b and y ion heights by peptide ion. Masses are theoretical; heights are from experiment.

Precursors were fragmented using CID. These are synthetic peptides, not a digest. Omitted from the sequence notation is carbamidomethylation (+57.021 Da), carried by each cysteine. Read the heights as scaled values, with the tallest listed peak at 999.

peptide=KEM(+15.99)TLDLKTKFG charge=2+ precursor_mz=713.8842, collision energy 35
258.145   18 b2, 351.203   89 y3
367.673   18 b6^2, 405.180   18 b3
424.215   54 b7^2, 452.250   161 y4
488.263   54 b8^2, 506.228   18 b4
511.798   36 y9^2, 538.786   89 b9^2
580.345   161 y5, 585.315   107 y10^2
602.834   856 b10^2, 619.312   161 b5
649.837   446 y11^2, 676.368   999 b11^2
693.429   446 y6, 734.339   357 b6
808.456   107 y7, 847.423   143 b7
921.540   36 y8, 975.518   285 b8
1022.588   89 y9, 1076.566   89 b9
1169.623   71 y10, 1204.661   18 b10
1298.666   36 y11

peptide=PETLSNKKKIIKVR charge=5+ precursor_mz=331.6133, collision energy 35
175.119   30 y1, 227.103   60 b2
252.853   20 y6^3, 258.187   10 y4^2
274.187   40 y2, 295.552   20 y7^3
300.171   20 b8^3, 314.729   30 y5^2
338.250   10 y8^3, 342.870   20 b9^3
376.264   190 y9^3, 378.776   20 y6^2
380.564   10 b10^3, 385.706   150 b7^2
402.282   30 y3, 405.275   999 y10^3
418.259   20 b11^3, 441.234   30 b4
442.824   60 y7^2, 449.753   10 b8^2
460.957   40 b12^3, 506.871   20 y8^2
515.366   20 y4

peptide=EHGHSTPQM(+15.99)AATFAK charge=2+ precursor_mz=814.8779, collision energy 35
461.189   125 b4, 466.266   125 y4
548.221   250 b5, 632.772   125 b12^2
649.269   500 b6, 653.316   250 y12^2
681.827   500 y13^2, 741.825   500 b14^2
750.357   624 y14^2, 755.376   125 y7
980.487   999 y9, 1081.535   500 y10
1163.490   125 b11, 1168.567   749 y11
1362.647   125 y13

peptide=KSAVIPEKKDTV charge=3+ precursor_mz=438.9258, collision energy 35
219.134   32 y2, 287.171   43 b3
295.679   75 y5^2, 360.200   11 y6^2
363.213   32 b7^2, 386.240   118 b4
408.727   430 y7^2, 427.261   591 b8^2
462.256   32 y4, 465.269   54 y8^2
491.308   32 b9^2, 499.324   129 b5
514.803   43 y9^2, 548.822   97 b10^2
550.322   269 y10^2, 590.351   97 y5
593.838   999 y11^2, 599.346   215 b11^2
719.393   32 y6, 725.419   32 b7
816.446   236 y7, 929.530   11 y8

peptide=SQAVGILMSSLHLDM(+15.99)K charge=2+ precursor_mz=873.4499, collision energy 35
287.135   122 b3, 294.148   184 y2
386.203   102 b4, 409.175   204 y3
443.225   82 b5, 473.737   82 y8^2
522.259   224 y4, 539.257   122 y9^2
556.309   143 b6, 595.799   143 y10^2
652.341   184 y11^2, 659.318   449 y5
669.393   224 b7, 680.852   102 y12^2
730.386   326 y13^2, 765.905   510 y14^2
772.402   184 y6, 800.433   326 b8
829.934   102 y15^2, 859.434   408 y7
887.466   41 b9, 946.466   612 y8
974.498   61 b10, 1077.507   754 y9
1087.582   82 b11, 1190.591   999 y10
1224.641   245 b12, 1303.675   163 y11
1337.725   285 b13, 1360.696   530 y12
1452.752   530 b14, 1459.765   143 y13
1530.802   61 y14, 1599.787   102 b15

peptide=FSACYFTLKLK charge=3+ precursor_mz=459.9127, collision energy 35
235.108   90 b2, 301.715   20 y5^2
375.250   20 y6^2, 388.292   20 y3
501.376   30 y4, 536.797   70 y8^2
572.315   999 y9^2, 602.424   80 y5
615.831   679 y10^2, 629.239   30 b5
749.492   20 y6, 912.555   20 y7

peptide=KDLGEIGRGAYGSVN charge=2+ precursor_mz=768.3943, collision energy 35
244.129   62 b2, 357.213   42 b3
412.206   21 y8^2, 440.717   42 y9^2
499.275   21 b10^2, 539.246   42 y5
543.277   104 b5, 580.807   125 b11^2
590.291   21 y12^2, 609.317   104 b12^2
610.283   21 y6, 646.833   42 y13^2
652.833   291 b13^2, 656.361   104 b6
702.367   999 b14^2, 704.347   83 y14^2
713.383   21 b7, 869.484   83 b8
880.427   270 y9, 926.505   21 b9
993.511   187 y10, 997.543   166 b10
1122.554   42 y11, 1160.606   125 b11
1179.575   104 y12, 1217.627   42 b12
1292.659   208 y13, 1304.659   21 b13
1407.686   166 y14

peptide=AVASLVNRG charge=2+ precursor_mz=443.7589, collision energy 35
171.113   345 b2, 223.130   25 y4^2
232.140   74 y2, 242.150   210 b3
279.672   25 y5^2, 323.188   25 y6^2
329.182   247 b4, 346.183   555 y3
358.706   247 y7^2, 406.243   938 b8^2
541.334   296 b6, 558.336   358 y5
645.368   518 y6, 655.377   37 b7
716.405   999 y7

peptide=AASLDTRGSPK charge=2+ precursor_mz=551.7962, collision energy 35
230.114   90 b3, 244.166   240 y2
323.188   90 y6^2, 331.198   20 y3
343.198   20 b4, 380.701   50 y7^2
388.219   40 y4, 430.217   20 b9^2
437.243   170 y8^2, 458.225   140 b5
478.743   20 b10^2, 480.759   999 y9^2
516.278   300 y10^2, 544.320   80 y5
645.368   599 y6, 715.373   90 b7
760.395   470 y7, 772.395   50 b8
859.427   759 b9, 873.479   140 y8
956.480   40 b10, 960.511   230 y9

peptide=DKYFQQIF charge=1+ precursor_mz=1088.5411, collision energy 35
407.229   20 y3, 535.287   20 y4
554.261   30 b4, 682.356   110 y5
810.378   180 b6, 845.419   20 y6
923.462   999 b7, 973.514   100 y7

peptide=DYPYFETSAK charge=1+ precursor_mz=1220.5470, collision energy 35
376.150   10 b3, 406.230   80 y4
535.272   60 y5, 539.214   10 b4
682.341   130 y6, 686.282   50 b5
815.325   60 b6, 845.404   50 y7
916.372   60 b7, 942.457   669 y8
1003.404   50 b8, 1074.442   120 b9
1105.520   999 y9

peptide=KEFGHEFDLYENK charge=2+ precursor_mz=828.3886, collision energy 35
258.145   22 b2, 261.156   217 y2
390.198   119 y3, 405.213   33 b3
438.206   228 b7^2, 462.235   76 b4
495.719   22 b8^2, 529.245   33 y8^2
552.261   54 b9^2, 553.262   271 y4
597.775   185 y9^2, 599.294   271 b5
626.286   54 y10^2, 633.793   119 b10^2
666.346   890 y5, 698.314   228 b11^2
699.820   282 y11^2, 728.336   304 b6
755.336   912 b12^2, 764.341   858 y12^2
781.373   282 y6, 875.405   217 b7
928.441   478 y7, 990.432   999 b8
1057.484   467 y8, 1103.516   402 b9
1194.543   228 y9, 1251.564   271 y10
1266.579   565 b10, 1395.622   695 b11
1398.632   391 y11, 1509.664   185 b12
1527.675   119 y12

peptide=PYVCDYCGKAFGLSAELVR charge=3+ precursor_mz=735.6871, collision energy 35
261.123   110 b2, 274.187   10 y2
294.179   10 y5^2, 360.192   60 b3
387.271   40 y3, 516.314   50 y4
520.222   40 b4, 572.234   20 b9^2
587.351   120 y5, 595.848   20 y11^2
607.752   130 b10^2, 624.359   60 y12^2
635.249   110 b5, 674.383   290 y6
681.286   100 b11^2, 704.374   80 y13^2
709.797   40 b12^2, 766.339   60 b13^2
785.906   270 y14^2, 787.467   120 y7
798.313   60 b6, 809.855   50 b14^2
843.419   100 y15^2, 844.489   320 y8
845.374   110 b15^2, 909.895   30 b16^2
923.435   589 y16^2, 958.343   80 b7
966.437   40 b17^2, 972.969   999 y17^2
991.557   200 y9, 1015.365   40 b8
1054.501   200 y18^2, 1062.594   120 y10
1143.460   40 b9, 1214.497   20 b10

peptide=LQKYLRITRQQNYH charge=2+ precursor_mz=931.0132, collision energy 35
319.140   20 y2, 370.245   10 b3
433.183   20 y3, 533.308   70 b4
561.242   20 y4, 586.867   30 b9^2
646.392   60 b5, 650.896   70 b10^2
664.863   20 y10^2, 689.300   50 y5
714.925   100 b11^2, 746.394   60 y11^2
771.947   420 b12^2, 802.493   140 b6
810.442   120 y12^2, 845.401   240 y6
853.478   999 b13^2, 874.471   30 y13^2
915.577   80 b7, 946.449   60 y7
1016.625   50 b8, 1059.533   150 y8
1172.726   120 b9, 1300.785   30 b10
1328.718   10 y10, 1428.843   10 b11